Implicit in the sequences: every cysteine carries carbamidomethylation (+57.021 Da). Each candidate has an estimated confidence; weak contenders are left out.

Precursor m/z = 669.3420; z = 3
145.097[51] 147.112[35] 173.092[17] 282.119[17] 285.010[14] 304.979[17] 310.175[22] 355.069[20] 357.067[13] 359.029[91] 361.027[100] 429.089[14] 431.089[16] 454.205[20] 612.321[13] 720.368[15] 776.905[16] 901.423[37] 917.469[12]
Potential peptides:
1) TASGHLTKPMRDESGKYK [90%]
Mods: none
Calculated monoisotopic mass: 2005.0051 Da
Precursor mass error: -0.5 ppm
Intensity explained: 38%
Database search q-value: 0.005
Observed mass: 2005.004 Da
Order not fixed by the main ion series: T1-A2, S3-H5, T7-K16
Ions assigned: 145.10 = a2, 147.11 = y1, 310.18 = y2, 454.21 = b5, 282.12 = int SGH, 173.09 = b2, 776.91 = y13^2, 720.37 = y12^2, 917.47 = y16^2

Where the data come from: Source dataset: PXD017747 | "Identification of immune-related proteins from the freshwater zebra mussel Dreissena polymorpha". Derived from Dreissena polymorpha. Proteins were digested with trypsin. Instrument | Q Exactive HF.